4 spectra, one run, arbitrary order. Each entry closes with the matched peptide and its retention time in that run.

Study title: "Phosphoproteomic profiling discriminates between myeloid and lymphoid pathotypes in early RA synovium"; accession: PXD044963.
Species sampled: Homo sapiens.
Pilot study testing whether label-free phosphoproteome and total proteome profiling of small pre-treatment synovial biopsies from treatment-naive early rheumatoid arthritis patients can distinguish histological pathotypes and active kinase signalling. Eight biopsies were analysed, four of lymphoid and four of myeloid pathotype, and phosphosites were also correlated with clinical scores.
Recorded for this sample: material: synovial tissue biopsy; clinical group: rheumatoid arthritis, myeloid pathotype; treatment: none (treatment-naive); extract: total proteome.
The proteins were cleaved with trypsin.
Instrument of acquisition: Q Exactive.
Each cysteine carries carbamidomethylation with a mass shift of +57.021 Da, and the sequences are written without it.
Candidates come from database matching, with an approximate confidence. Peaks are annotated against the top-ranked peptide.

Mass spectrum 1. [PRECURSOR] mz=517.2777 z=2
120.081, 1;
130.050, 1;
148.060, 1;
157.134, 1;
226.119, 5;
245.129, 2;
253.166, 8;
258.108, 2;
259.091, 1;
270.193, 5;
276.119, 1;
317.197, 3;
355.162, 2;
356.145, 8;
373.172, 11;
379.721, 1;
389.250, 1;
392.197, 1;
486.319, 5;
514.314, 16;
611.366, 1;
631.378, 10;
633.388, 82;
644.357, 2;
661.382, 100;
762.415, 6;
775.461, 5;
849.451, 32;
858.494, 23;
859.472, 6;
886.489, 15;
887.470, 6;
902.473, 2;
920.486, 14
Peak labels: 148.06 y1, 276.12 y2, 373.17 y3, 270.19 b2, 514.31 b4, 661.38 b5, 379.72 b6(2+), 886.49 b7, 130.05 y1-H2O, 258.11 y2-H2O, 259.09 y2-NH3, 355.16 y3-H2O, 356.15 y3-NH3, 253.17 b2-NH3, 644.36 b5-NH3, 486.32 a4, 633.39 a5, 858.49 a7, 226.12 internal PQ, 245.13 internal PF, 392.20 internal PFF, 120.08 imm F
Possible identities: {"IRPFFPQQ(+0.98)": "95%"}
RT: 80.2 min

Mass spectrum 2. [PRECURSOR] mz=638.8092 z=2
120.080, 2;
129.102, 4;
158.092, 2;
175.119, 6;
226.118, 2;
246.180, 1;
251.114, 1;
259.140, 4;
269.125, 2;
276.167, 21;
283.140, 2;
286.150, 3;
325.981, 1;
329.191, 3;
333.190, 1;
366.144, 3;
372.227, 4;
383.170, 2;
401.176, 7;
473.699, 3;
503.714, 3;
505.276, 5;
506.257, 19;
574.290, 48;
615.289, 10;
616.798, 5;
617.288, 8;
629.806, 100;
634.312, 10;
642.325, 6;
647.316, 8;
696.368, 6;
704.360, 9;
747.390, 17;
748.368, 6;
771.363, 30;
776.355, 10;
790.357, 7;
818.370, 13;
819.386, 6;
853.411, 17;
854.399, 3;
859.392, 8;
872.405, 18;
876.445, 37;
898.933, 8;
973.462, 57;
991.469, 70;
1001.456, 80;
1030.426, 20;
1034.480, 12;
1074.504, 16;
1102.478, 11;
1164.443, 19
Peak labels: 175.12 y1, 276.17 y2, 506.26 y4, 876.45 y7, 991.47 y8, 574.29 y9(2+), 286.15 b2, 401.18 b3, 642.33 b5, 771.36 b6, 872.41 b7, 1001.46 b8, 158.09 y1-NH3, 259.14 y2-NH3, 617.29 y5-H2O, 973.46 y8-H2O, 269.13 b2-NH3, 383.17 b3-H2O, 854.40 b7-H2O, 629.81 parent-H2O(2+)
Possible identities: {"ERDQLETQ(+0.98)TR": "99%"}
RT: 26.7 min

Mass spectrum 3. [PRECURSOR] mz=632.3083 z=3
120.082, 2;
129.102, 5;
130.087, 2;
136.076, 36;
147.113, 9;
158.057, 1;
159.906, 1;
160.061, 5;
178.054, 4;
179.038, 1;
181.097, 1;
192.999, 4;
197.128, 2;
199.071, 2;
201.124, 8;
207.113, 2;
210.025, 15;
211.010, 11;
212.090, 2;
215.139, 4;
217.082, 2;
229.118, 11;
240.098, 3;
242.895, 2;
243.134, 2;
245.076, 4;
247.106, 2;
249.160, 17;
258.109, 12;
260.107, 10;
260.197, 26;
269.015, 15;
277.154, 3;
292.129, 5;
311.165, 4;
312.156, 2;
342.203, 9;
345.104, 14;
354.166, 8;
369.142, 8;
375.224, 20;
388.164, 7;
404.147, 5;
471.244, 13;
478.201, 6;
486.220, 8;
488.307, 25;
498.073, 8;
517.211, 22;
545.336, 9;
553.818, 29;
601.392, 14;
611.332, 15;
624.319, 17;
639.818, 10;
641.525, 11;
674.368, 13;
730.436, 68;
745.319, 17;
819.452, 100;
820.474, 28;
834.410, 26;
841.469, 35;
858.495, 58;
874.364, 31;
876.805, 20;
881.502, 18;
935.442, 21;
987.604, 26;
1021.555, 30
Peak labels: 147.11 y1, 260.20 y2, 375.22 y3, 488.31 y4, 601.39 y5, 730.44 y6, 858.50 y7, 1021.56 y8, 260.11 b2, 388.16 b3, 517.21 b4, 745.32 b6, 874.36 b7, 129.10 y1-H2O, 130.09 y1-NH3, 841.47 y7-NH3, 201.12 internal LD-CO, 215.14 internal Q(+0.98)L-CO, 217.08 internal DE-CO, 229.12 internal LD, 243.13 internal Q(+0.98)L, 245.08 internal DE, 258.11 internal QQ(+0.98), 292.13 internal YQ, 342.20 internal LLD, 471.24 internal ELLD, 486.22 internal QQ(+0.98)LD, 136.08 imm Y
Possible identities: {"MQQQ(+0.98)LDEYQELLDIK": "95%"}
RT: 106.8 min

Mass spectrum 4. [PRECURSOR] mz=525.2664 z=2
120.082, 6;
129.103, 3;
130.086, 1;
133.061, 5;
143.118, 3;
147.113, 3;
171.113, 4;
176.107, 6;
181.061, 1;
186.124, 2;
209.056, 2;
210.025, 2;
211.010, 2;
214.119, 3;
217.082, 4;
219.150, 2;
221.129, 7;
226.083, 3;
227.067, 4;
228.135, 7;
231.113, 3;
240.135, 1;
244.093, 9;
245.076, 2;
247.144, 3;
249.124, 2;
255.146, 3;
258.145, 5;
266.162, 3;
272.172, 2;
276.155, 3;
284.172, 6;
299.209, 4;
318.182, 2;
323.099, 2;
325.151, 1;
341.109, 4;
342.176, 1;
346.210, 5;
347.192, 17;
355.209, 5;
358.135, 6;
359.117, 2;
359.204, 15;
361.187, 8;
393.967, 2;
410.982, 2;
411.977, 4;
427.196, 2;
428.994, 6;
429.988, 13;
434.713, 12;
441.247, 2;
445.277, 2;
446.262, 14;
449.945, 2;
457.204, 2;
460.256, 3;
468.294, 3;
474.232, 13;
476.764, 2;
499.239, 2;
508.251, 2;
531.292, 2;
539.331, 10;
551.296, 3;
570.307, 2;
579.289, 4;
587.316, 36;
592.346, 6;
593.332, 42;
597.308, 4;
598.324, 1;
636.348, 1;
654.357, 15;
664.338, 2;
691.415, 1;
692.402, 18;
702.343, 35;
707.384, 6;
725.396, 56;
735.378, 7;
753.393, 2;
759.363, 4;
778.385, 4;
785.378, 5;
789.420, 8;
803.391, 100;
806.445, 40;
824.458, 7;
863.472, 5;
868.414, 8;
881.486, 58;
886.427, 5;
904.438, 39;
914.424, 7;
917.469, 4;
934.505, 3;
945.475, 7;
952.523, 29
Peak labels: 147.11 y1, 276.16 y2, 347.19 y3, 446.26 y4, 593.33 y5, 692.40 y6, 806.45 y7, 934.51 y8, 244.09 b2, 358.14 b3, 457.20 b4, 129.10 y1-H2O, 130.09 y1-NH3, 258.15 y2-H2O, 789.42 y7-NH3, 917.47 y8-NH3, 226.08 b2-H2O, 227.07 b2-NH3, 341.11 b3-NH3, 318.18 internal FVA, 342.18 internal QNV, 346.21 internal VFV, 361.19 internal NVF, 460.26 internal NVFV, 120.08 imm F
Possible identities: {"DQNVFVAQ(+0.98)K": "99%"}
RT: 56.7 min